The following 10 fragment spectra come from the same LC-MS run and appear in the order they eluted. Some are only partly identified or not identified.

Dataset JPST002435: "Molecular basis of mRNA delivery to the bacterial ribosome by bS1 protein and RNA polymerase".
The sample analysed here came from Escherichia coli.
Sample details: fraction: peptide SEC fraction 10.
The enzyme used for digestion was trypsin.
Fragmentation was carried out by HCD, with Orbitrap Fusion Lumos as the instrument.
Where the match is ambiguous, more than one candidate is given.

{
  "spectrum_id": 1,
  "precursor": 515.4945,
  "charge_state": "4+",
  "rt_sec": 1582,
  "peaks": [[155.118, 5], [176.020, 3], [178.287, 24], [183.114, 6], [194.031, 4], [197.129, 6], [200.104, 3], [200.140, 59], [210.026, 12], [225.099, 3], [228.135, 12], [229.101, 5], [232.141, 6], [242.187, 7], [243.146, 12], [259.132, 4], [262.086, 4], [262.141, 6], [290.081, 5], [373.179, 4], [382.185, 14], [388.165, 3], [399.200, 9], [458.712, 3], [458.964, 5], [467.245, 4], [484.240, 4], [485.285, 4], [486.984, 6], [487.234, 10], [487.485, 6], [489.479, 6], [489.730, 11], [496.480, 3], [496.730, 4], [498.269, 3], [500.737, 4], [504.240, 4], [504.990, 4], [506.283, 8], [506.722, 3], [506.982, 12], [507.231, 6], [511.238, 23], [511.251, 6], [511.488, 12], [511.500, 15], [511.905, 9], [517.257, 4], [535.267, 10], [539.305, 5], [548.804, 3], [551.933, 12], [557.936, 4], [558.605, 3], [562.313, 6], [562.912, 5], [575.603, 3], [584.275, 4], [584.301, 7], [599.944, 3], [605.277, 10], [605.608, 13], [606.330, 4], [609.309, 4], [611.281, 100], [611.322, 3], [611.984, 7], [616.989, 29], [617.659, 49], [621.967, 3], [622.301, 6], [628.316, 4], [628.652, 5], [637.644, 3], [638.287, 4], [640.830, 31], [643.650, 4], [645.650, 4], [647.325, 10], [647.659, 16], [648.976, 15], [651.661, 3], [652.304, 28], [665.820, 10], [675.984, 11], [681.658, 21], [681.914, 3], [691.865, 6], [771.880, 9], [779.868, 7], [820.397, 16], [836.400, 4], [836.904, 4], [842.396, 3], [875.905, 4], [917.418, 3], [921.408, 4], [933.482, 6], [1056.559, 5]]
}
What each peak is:
262.141  y2 +DK
399.200  y3 +H
200.104  y3(2+)
498.269  y4 +V
820.397  y8
933.482  y9 +I
467.245  y9(2+)
584.301  y11(2+) +PH
691.865  y13(2+) +SK
771.880  y14(2+) +C(+57.02)
836.400  y15(2+) +E
557.936  y15(3+)
611.281  y16(3+) +C(+57.02)
458.712  y16(4+)
648.976  y17(3+) +I
486.984  y17(4+)
228.135  b2 +NI
388.165  b3 +C(+57.02)
599.944  b16(3+)
638.287  b17(3+) +D
200.140  a2
511.238  precursor-NH3(4+)
458.964  y16(4+) M+1
487.234  y17(4+) M+1
487.485  y17(4+) M+2
511.488  precursor-NH3(4+) M+1
836.904  y15(2+) M+1
Peptide call: NIC(+57.02)EC(+57.02)SKPHIAN(-17.03)GPVHDK (0.70)

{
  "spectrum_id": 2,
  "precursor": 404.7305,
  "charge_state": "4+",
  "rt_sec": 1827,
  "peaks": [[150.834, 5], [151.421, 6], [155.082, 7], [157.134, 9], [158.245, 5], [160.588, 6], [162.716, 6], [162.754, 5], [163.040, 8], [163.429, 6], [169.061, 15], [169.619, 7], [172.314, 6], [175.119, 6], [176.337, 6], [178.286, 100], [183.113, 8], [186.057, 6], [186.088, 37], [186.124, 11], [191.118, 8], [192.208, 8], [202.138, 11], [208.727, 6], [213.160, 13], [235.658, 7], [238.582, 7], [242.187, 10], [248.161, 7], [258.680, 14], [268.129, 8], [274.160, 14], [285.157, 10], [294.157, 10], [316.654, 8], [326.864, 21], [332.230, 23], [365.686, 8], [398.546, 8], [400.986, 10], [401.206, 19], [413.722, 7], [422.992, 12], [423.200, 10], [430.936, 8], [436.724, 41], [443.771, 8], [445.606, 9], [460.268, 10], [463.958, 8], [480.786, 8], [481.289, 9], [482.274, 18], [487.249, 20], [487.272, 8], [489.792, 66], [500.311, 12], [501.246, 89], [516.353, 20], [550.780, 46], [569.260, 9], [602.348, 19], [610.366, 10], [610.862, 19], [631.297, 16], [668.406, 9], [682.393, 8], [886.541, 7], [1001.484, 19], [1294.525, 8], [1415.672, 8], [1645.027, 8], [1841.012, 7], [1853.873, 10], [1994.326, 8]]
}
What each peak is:
332.230  y3 +GKK
202.138  y4(2+) +A
516.353  y5 +I
258.680  y5(2+)
886.541  y9
443.771  y9(2+)
487.272  y14(3+)
294.157  b3 +GVH
631.297  b6 +E(+14.02)GH
365.686  b7(2+) +V
401.206  b8(2+) +A
436.724  b9(2+) +A
1001.484  b10 +E
501.246  b10(2+)
550.780  b11(2+) +V
Peptide call: GVHE(+14.02)GHVAAEVIAGKK (0.70)

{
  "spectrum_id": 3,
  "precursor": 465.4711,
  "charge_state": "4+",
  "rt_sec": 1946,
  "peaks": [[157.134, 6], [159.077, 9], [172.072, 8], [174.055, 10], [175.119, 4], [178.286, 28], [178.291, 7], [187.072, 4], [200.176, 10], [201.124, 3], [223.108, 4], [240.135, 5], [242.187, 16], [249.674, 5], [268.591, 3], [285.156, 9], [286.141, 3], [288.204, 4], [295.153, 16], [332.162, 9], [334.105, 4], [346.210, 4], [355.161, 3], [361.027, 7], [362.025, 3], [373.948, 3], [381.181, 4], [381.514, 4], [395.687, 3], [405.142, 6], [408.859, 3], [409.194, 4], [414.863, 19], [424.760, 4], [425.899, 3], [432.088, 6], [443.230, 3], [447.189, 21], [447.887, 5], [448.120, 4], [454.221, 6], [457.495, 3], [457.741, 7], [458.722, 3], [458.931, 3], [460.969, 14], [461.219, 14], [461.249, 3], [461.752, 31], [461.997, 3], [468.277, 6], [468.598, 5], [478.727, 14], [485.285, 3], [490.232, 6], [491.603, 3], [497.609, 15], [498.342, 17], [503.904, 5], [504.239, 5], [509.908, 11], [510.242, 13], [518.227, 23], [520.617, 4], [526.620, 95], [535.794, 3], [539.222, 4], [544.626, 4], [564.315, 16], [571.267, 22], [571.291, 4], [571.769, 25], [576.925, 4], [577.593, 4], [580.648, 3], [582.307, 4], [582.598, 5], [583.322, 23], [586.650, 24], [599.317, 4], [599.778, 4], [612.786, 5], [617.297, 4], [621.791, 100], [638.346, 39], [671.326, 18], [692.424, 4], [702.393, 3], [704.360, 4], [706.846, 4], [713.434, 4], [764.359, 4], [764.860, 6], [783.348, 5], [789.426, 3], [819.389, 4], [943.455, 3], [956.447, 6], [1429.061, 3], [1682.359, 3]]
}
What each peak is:
346.210  y3 +QAK
704.360  y6 +KDD
819.389  y7 +D
956.447  y8 +H
478.727  y8(2+)
571.267  y10(2+) +GQ
381.181  y10(3+)
621.791  y11(2+) +T
414.863  y11(3+)
671.326  y12(2+) +V
447.887  y12(3+)
706.846  y13(2+) +A
764.359  y14(2+) +D
509.908  y14(3+)
582.598  y15(3+) +W(+31.99)
332.162  b2 +LW(+31.99)
447.189  b3 +D
518.227  b4 +A
617.297  b5 +V
201.124  y2-NH3
443.230  y4-H2O
612.786  y11-H2O(2+)
490.232  a4
460.969  precursor-H2O(4+)
461.219  precursor-NH3(4+)
286.141  internal DAV
405.142  internal W(+31.99)DA
381.514  y10(3+) M+1
510.242  y14(3+) M+1
571.769  y10(2+) M+1
764.860  y14(2+) M+1
Peptide call: LW(+31.99)DAVTGQHDKDDQAK (0.90)
Mass error: +3.2 ppm | Protein match: Potassium binding protein Kbp (kbp, P0ADE6)

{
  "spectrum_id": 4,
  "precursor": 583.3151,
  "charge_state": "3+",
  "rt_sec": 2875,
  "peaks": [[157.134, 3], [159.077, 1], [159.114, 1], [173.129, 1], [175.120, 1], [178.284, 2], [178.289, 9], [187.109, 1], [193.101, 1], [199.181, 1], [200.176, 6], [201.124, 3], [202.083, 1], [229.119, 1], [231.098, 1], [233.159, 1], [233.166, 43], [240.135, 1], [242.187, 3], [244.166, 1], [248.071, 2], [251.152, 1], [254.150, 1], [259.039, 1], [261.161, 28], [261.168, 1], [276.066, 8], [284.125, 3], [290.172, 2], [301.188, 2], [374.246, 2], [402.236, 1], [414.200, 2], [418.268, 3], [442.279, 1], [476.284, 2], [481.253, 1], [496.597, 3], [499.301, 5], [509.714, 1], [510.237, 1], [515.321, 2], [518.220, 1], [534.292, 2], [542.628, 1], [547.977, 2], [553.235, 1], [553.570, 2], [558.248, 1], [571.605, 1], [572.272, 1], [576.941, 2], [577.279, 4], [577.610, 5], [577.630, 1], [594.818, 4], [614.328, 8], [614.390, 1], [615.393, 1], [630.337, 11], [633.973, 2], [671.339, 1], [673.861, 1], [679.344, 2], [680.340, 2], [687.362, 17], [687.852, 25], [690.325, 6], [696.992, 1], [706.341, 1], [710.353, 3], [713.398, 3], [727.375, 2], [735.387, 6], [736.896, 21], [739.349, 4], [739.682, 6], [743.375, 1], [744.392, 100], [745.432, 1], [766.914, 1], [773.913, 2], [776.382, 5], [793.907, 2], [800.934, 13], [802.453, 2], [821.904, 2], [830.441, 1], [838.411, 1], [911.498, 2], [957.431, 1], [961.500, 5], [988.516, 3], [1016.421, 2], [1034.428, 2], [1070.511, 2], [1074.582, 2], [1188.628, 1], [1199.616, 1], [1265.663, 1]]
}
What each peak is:
290.172  y2 +E(+14.02)K
418.268  y3 +K
776.382  y7
961.500  y9 +GK
481.253  y9(2+)
1074.582  y10 +L
1188.628  y11 +N
594.818  y11(2+)
630.337  y12(2+) +A
687.852  y13(2+) +D
744.392  y14(2+) +L
496.597  y14(3+)
800.934  y15(2+) +L
534.292  y15(3+)
261.161  b2 +FL
374.246  b3 +L
201.124  y3-NH3(2+)
735.387  y14-H2O(2+)
233.166  a2
229.119  internal LD
414.200  internal LDAN
Peptide call: FLLDANLGKGEGDKE(+14.02)K (0.85)
Mass error: +4.7 ppm | Protein match: Pyruvate kinase II (pykA, P21599)

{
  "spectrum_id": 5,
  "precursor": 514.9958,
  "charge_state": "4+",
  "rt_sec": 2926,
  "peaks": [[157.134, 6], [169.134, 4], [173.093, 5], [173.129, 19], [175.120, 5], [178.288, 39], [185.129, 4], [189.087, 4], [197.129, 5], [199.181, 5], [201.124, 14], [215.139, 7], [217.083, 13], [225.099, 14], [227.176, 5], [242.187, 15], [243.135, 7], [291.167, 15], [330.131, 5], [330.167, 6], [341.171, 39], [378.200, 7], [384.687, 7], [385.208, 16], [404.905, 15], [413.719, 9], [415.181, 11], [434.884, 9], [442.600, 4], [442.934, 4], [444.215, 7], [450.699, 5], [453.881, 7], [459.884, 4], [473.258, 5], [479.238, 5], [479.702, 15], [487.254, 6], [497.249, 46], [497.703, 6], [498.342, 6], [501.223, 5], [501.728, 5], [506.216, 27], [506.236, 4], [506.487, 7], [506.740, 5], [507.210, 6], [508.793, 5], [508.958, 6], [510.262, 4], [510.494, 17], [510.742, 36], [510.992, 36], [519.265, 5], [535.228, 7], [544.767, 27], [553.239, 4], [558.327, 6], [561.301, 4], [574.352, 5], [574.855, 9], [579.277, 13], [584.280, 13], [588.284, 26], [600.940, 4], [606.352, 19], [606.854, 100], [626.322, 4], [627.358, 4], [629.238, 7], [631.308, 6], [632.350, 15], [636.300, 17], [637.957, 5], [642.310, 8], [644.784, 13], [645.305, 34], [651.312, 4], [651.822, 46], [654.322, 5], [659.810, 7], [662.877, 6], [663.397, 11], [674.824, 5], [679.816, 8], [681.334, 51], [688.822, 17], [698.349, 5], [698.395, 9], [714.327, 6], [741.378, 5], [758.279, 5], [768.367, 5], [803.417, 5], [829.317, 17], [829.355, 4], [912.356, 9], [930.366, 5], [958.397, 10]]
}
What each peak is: no ion series assigned
Peptide call: unassigned

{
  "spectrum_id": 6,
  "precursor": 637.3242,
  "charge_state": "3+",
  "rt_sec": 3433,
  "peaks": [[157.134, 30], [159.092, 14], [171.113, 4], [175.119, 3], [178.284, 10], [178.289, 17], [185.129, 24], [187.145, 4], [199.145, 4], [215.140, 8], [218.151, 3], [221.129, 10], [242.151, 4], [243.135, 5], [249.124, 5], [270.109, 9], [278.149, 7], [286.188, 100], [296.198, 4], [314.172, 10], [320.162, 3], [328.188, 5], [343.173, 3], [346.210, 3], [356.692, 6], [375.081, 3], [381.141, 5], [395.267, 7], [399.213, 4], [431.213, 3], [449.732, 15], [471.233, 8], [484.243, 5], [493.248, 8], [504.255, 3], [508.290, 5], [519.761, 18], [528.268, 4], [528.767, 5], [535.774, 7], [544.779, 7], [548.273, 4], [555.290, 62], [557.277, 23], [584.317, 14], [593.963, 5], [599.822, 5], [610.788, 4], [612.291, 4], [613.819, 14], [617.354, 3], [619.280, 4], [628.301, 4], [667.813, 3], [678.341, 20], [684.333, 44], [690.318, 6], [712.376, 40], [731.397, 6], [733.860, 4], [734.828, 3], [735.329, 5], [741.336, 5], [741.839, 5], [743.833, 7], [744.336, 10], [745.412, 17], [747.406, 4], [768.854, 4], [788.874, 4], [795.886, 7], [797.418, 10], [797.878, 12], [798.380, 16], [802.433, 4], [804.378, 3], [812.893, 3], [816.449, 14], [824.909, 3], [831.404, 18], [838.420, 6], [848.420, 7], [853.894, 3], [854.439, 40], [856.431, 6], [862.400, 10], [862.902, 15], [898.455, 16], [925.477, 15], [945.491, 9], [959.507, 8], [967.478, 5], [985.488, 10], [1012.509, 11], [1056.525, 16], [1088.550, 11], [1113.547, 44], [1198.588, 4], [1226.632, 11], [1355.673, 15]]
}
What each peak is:
286.188  y2 +PR(+14.02)
555.290  y5 +PGD
278.149  y5(2+)
684.333  y6 +E
797.418  y7 +I
399.213  y7(2+)
854.439  y8 +G
925.477  y9 +A
1012.509  y10 +S
1198.588  y11 +W
343.173  b3 +RAD
471.233  b4 +Q
584.317  b5 +I
712.376  b6 +Q
356.692  b6(2+)
898.455  b7 +W
449.732  b7(2+)
985.488  b8 +S
493.248  b8(2+)
1056.525  b9 +A
528.767  b9(2+)
1113.547  b10 +G
557.277  b10(2+)
1226.632  b11 +I
613.819  b11(2+)
1355.673  b12 +E
678.341  b12(2+)
812.893  b15(2+) +PGD
967.478  b8-H2O
484.243  b8-H2O(2+)
519.761  b9-H2O(2+)
548.273  b10-H2O(2+)
804.378  b15-NH3(2+)
171.113  internal GI
215.140  internal IE-CO
242.151  internal QI
243.135  internal IE
270.109  internal PGD
159.092  imm(W)
Peptide call: RADQIQWSAGIEPGDPR(+14.02) (0.75)

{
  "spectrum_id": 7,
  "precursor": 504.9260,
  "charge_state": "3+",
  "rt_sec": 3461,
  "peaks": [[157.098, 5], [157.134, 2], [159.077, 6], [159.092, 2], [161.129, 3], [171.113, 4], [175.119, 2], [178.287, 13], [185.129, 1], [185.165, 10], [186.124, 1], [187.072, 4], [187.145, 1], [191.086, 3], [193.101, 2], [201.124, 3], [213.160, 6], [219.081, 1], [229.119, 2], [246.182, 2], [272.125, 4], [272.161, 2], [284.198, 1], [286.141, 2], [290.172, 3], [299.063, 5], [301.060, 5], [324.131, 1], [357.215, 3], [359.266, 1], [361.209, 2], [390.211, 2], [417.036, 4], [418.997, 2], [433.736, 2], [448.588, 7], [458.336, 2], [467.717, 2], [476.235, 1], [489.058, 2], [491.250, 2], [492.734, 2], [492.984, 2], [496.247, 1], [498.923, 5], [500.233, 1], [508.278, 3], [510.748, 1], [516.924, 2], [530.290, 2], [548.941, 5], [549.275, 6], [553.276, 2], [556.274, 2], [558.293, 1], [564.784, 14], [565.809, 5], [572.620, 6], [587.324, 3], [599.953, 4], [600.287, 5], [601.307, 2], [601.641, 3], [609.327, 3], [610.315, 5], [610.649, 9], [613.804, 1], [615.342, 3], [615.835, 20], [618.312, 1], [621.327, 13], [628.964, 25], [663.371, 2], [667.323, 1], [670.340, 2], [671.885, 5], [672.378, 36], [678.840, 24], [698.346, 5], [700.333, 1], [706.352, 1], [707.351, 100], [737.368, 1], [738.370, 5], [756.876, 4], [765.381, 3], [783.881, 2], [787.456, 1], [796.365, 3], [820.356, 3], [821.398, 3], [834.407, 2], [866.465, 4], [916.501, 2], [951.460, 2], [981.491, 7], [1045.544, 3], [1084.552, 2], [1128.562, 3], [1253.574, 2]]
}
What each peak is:
290.172  y2 +E(+14.02)K
361.209  y3 +A
508.278  y4 +F
609.327  y5 +T
738.370  y6 +E
866.465  y7 +K
433.736  y7(2+)
981.491  y8 +D
491.250  y8(2+)
1128.562  y9 +F
564.784  y9(2+)
621.327  y10(2+) +L
678.840  y11(2+) +D
707.351  y12(2+) +G
157.098  b2 +VG
272.125  b3 +D
272.161  y2-H2O
556.274  y9-NH3(2+)
698.346  y12-H2O(2+)
498.923  precursor-H2O(3+)
201.124  internal DL-CO
229.119  internal DL
286.141  internal GDL
Peptide call: VGDLFDKETFAE(+14.02)K (0.85)
Mass error: +3.6 ppm | Protein match: Adenylosuccinate synthetase (purA, P0A7D6)

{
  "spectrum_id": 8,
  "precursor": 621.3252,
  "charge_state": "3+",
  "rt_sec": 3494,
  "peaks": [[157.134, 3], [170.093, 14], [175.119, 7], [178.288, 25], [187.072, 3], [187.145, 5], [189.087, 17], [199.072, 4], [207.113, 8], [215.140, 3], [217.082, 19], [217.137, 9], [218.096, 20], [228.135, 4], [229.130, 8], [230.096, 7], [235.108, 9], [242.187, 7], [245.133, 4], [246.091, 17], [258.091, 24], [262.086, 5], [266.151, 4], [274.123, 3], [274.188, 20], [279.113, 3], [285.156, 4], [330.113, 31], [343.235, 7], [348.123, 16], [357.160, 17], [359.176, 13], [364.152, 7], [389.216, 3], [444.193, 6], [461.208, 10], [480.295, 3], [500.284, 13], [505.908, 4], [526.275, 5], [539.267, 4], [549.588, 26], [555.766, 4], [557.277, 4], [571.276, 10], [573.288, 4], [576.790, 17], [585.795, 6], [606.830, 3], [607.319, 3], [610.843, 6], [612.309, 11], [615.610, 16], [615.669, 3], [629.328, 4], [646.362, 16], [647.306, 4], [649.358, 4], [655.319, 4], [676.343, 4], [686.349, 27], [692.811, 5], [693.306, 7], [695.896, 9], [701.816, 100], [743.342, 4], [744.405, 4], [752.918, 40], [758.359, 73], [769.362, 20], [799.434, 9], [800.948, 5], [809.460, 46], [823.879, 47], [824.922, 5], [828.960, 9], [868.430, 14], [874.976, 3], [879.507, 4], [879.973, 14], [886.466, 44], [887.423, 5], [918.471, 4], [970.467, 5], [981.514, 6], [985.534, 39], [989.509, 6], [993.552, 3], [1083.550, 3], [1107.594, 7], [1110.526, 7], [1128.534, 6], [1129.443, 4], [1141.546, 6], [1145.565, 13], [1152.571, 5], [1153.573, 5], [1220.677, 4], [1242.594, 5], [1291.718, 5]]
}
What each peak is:
343.235  y3 +PVK
480.295  y4 +H
879.507  y8
993.552  y9 +N
1107.594  y10 +N
1220.677  y11 +L
610.843  y11(2+)
1291.718  y12 +A
646.362  y12(2+)
695.896  y13(2+) +V
744.405  y14(2+) +N(-17.03)
800.948  y15(2+) +I
262.086  b2 +NM(+15.99)
357.160  b3-H2O
Peptide call: NM(+15.99)IN(-17.03)VALNNGTLQHPVK (0.35) or N(-17.03)M(+15.99)INVALNNGTLQHPVK (0.05)
The doubt is over which residue is modified.

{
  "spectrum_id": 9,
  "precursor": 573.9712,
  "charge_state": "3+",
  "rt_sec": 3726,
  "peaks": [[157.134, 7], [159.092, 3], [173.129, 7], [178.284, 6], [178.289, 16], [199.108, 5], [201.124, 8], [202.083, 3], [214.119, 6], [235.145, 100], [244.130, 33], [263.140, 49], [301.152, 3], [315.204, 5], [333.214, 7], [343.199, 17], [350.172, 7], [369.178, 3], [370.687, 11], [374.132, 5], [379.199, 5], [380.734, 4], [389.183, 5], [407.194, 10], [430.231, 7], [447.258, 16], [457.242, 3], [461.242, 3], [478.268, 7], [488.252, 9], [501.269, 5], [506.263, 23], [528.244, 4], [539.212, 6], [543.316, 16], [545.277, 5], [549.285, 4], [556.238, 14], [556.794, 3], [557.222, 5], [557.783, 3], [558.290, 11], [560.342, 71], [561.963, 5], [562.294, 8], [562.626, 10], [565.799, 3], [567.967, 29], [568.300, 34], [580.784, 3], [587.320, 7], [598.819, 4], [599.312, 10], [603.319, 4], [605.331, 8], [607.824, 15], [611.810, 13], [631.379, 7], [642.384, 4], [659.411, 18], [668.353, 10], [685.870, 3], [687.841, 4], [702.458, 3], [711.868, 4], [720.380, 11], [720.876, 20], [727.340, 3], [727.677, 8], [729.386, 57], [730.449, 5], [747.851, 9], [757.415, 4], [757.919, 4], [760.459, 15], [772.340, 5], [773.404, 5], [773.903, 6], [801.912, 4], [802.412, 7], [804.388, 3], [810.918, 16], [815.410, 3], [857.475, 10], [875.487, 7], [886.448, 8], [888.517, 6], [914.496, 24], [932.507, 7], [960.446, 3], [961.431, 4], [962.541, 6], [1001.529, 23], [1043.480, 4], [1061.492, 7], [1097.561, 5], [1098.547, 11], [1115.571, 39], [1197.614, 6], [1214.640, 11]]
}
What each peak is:
333.214  y3 +SVK
447.258  y4 +N
560.342  y5 +L
659.411  y6 +V
760.459  y7 +T
380.734  y7(2+)
875.487  y8 +D
932.507  y9 +G
1001.529  y10 +S(-18.01)
501.269  y10(2+)
1115.571  y11 +N
558.290  y11(2+)
1214.640  y12 +V
607.824  y12(2+)
685.870  y14(2+) +GV
729.386  y15(2+) +S
810.918  y16(2+) +Y
263.140  b2 +VY
350.172  b3 +S
407.194  b4 +G
506.263  b5 +V
605.331  b6 +V
960.446  b10
1061.492  b11 +T
315.204  y3-H2O
430.231  y4-NH3
543.316  y5-NH3
642.384  y6-NH3
857.475  y8-H2O
914.496  y9-H2O
1097.561  y11-H2O
1098.547  y11-NH3
549.285  y11-H2O(2+)
1197.614  y12-NH3
598.819  y12-H2O(2+)
599.312  y12-NH3(2+)
720.380  y15-H2O(2+)
720.876  y15-NH3(2+)
801.912  y16-H2O(2+)
802.412  y16-NH3(2+)
389.183  b4-H2O
488.252  b5-H2O
587.320  b6-H2O
1043.480  b11-H2O
235.145  a2
379.199  a4
478.268  a5
567.967  precursor-H2O(3+)
568.300  precursor-NH3(3+)
173.129  internal TV-CO
201.124  internal TV
202.083  internal NS
214.119  internal VN
244.130  internal SGV
301.152  internal NSV
343.199  internal SGVV
Peptide call: VYSGVVNS(-18.01)GDTVLNSVK (0.85) or VYSGVVNSGD(-18.01)TVLNSVK (0.05)
The doubt is over which residue is modified.
Mass error: +4.6 ppm | Protein match: Elongation factor G (fusA, P0A6N0)

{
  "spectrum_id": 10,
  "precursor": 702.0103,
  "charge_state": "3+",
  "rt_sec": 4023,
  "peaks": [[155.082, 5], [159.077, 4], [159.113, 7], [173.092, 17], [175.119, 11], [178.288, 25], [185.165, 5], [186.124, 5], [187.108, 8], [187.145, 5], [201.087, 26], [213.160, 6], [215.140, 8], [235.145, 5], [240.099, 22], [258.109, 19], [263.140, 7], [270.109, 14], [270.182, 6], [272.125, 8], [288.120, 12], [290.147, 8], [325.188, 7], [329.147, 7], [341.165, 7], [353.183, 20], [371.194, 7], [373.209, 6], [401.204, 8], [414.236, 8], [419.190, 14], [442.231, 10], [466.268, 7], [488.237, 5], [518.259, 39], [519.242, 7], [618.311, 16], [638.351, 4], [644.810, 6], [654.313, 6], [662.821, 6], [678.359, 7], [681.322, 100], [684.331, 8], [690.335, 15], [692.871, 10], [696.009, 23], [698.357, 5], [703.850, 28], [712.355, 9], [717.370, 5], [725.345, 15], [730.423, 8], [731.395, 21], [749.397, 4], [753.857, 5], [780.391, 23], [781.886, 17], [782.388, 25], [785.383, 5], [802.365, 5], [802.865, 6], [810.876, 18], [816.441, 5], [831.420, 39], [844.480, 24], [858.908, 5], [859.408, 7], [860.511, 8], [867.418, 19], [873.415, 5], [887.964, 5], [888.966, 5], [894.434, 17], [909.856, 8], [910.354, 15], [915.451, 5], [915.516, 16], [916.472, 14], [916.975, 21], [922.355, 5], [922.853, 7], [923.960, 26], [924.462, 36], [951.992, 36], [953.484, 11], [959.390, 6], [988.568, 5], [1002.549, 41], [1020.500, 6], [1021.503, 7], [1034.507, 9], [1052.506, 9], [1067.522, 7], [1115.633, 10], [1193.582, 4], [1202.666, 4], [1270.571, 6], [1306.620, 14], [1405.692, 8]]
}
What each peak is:
175.119  y1 +R
290.147  y2 +D
419.190  y3 +E
518.259  y4 +V
681.322  y5 +Y
341.165  y5(2+)
780.391  y6 +V
894.434  y7 +N
1270.571  y10 +W(+31.99)GT
753.857  y12(2+) +HV
810.876  y13(2+) +N
867.418  y14(2+) +L
923.960  y15(2+) +L
258.109  b2 +EQ
371.194  b3 +L
662.821  b11(2+)
712.355  b12(2+) +V
802.365  y13-NH3(2+)
858.908  y14-NH3(2+)
915.451  y15-NH3(2+)
240.099  b2-H2O
353.183  b3-H2O
466.268  b4-H2O
717.370  b6-H2O
816.441  b7-H2O
1034.507  b8-H2O
1306.620  b11-H2O
654.313  b11-NH3(2+)
1405.692  b12-H2O
696.009  precursor-H2O(3+)
1052.506  precursor(2+)
159.077  internal GT
235.145  internal VY-CO
263.140  internal VY
802.865  y13-NH3(2+) M+1
859.408  y14-NH3(2+) M+1
924.462  y15(2+) M+1
Peptide call: EQLLNHVW(+31.99)GTNVYVEDR (0.90)
Mass error: +3.3 ppm | Protein match: Phosphate regulon transcriptional regulatory protein PhoB (phoB, P0AFJ6)